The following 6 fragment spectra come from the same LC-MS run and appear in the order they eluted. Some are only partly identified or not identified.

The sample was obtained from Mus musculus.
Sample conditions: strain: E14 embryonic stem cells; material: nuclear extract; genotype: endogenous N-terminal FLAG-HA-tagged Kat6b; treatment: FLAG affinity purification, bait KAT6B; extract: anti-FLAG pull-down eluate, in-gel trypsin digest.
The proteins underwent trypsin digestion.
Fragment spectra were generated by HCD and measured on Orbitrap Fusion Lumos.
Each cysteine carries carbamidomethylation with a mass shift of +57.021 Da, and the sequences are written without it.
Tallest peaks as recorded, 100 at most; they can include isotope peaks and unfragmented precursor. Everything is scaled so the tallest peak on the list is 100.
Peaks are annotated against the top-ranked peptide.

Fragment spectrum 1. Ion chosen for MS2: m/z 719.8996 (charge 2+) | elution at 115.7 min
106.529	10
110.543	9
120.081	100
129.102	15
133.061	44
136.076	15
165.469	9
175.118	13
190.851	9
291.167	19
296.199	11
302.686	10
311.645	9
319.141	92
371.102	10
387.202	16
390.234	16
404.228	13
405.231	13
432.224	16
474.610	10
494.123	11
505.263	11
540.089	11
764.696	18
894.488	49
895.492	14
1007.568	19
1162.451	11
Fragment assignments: 291.167 -> y3+ +SGK; 390.234 -> y4+ +V; 894.488 -> y8+; 1007.568 -> y9+ +I; 319.141 -> b3+ +FGN; 432.224 -> b4+ +L; 129.102 -> y1-H2O+; 404.228 -> a4+; 505.263 -> IEVY internal; 120.081 -> immonium F; 136.076 -> immonium Y; 895.492 -> y8+ iso1
Matches:
1. FGNLIEVYLVSGK | 0.90
Bond coverage: 5 of 12

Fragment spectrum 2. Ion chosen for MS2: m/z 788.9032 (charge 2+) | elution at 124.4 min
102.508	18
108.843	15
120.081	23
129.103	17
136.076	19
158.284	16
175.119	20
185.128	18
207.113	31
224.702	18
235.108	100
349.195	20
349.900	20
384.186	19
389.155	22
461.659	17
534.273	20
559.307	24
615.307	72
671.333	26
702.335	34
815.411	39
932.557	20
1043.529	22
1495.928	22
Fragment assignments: 615.307 -> y6+; 702.335 -> y7+ +S; 815.411 -> y8+ +I; 1043.529 -> y10+ +DL; 235.108 -> b2+ +SF; 534.273 -> b4+ +IW; 129.103 -> y1-H2O+; 207.113 -> a2+; 120.081 -> immonium F
Matches:
1. SFIWDLISPAENGK | 0.90
Bond coverage: 5 of 13

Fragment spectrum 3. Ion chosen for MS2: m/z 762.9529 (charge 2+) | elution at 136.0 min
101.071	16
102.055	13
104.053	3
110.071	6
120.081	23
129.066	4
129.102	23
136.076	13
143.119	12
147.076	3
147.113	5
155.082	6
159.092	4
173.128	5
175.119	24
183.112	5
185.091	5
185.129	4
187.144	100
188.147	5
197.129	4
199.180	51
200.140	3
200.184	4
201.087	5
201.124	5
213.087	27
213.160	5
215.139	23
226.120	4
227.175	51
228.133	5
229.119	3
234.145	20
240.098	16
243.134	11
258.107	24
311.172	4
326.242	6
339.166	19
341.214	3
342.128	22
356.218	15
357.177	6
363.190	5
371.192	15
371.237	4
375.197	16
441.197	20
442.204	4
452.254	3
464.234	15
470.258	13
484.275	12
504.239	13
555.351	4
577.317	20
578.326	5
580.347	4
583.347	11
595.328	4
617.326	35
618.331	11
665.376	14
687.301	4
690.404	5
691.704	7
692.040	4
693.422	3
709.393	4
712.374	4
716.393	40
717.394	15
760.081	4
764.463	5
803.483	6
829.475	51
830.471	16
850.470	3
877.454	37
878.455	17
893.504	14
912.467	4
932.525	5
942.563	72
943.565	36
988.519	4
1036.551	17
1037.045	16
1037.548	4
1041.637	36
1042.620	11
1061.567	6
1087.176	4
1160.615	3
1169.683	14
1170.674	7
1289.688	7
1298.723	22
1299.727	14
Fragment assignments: 175.119 -> y1+ +R; 375.197 -> y3+ +AE; 504.239 -> y4+ +E; 617.326 -> y5+ +L; 716.393 -> y6+ +V; 829.475 -> y7+ +L; 942.563 -> y8+ +L; 1041.637 -> y9+ +V; 1169.683 -> y10+ +Q; 1298.723 -> y11+ +E; 227.175 -> b2+ +LL; 356.218 -> b3+ +E; 484.275 -> b4+ +Q; 583.347 -> b5+ +V; 199.180 -> a2+; 555.351 -> a5+; 326.242 -> VLL internal; 339.166 -> EQV-H2O internal; 357.177 -> EQV internal; 371.192 -> LEQ internal; 470.258 -> LEQV internal; 101.071 -> immonium Q; 102.055 -> immonium E; 200.184 -> a2+ iso1; 618.331 -> y5+ iso1; 717.394 -> y6+ iso1; 830.471 -> y7+ iso1; 943.565 -> y8+ iso1; 1299.727 -> y11+ iso1
Matches:
1. LLEQVLLVLEAER | 0.99
Bond coverage: 10 of 12
Probable co-eluting peptide: TLPDEVLTKEVEELILTESK, 3+, precursor 762.74. Ions: 147.113 -> y1+; 215.139 -> b2+; 234.145 -> y2+; 363.190 -> y3+; 464.234 -> y4+; 577.317 -> y5+; 690.404 -> y6+; 803.483 -> y7+; 932.525 -> y8+; 1061.567 -> y9+; 1289.688 -> y11+

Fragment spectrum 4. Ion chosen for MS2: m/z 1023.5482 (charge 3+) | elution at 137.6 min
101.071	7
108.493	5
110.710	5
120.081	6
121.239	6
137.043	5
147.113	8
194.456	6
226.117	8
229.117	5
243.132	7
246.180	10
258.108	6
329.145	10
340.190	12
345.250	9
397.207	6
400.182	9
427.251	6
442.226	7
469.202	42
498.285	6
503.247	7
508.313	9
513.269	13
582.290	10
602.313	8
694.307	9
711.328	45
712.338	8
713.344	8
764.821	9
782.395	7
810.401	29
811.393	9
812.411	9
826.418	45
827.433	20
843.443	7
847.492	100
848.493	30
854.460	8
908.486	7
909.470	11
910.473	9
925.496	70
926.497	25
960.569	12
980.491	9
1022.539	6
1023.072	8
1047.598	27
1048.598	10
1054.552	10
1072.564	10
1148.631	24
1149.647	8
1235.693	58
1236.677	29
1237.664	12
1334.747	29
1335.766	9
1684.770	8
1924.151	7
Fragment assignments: 147.113 -> y1+ +K; 246.180 -> y2+ +V; 345.250 -> y3+ +V; 508.313 -> y4+ +Y; 847.492 -> y7+ +PEL; 960.569 -> y8+ +L; 1047.598 -> y9+ +S; 1235.693 -> y11+ +ST; 1334.747 -> y12+ +V; 1072.564 -> y19++; 442.226 -> b4+; 513.269 -> b5+ +A; 826.418 -> b8+ +LEA; 925.496 -> b9+ +V; 1148.631 -> y21-H2O++; 908.486 -> b9-NH3+; 226.117 -> PQ internal; 229.117 -> EV internal; 243.132 -> LE internal; 258.108 -> QE internal; 329.145 -> AQE internal; 397.207 -> EAVP internal; 400.182 -> AQEA internal; 469.202 -> PQNE internal; 503.247 -> PELY internal; 582.290 -> PQNEI internal; 602.313 -> PELYV internal; 711.328 -> PQNEIE internal; 101.071 -> immonium Q; 848.493 -> y7+ iso1; 926.497 -> b9+ iso1; 1048.598 -> y9+ iso1
Matches:
1. LAQEALEAVPQNEIEVVSTSLPELYVVK | 0.90
Bond coverage: 13 of 27

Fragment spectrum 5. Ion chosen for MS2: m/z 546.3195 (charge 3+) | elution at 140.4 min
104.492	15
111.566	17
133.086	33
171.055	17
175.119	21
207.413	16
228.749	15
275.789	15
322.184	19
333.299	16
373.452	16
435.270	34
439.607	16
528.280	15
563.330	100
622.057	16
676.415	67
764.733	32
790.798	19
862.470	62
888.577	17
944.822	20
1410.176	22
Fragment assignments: 175.119 -> y1+ +R; 322.184 -> y2+ +F; 435.270 -> y3+ +I; 563.330 -> y4+ +Q; 676.415 -> y5+ +L; 888.577 -> y7+ +LV; 862.470 -> b8+
Matches:
1. VNGHLLDLVLQIFR | 0.99
Bond coverage: 7 of 13

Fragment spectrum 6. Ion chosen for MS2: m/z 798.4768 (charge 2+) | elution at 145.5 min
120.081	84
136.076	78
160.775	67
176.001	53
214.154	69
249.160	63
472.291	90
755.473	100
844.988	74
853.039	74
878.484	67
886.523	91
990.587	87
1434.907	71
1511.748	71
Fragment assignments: 472.291 -> y4+; 755.473 -> y7+ +GIL; 886.523 -> y8+ +M; 214.154 -> a2+
Matches:
1. QLLLELMGILPTVR | 0.60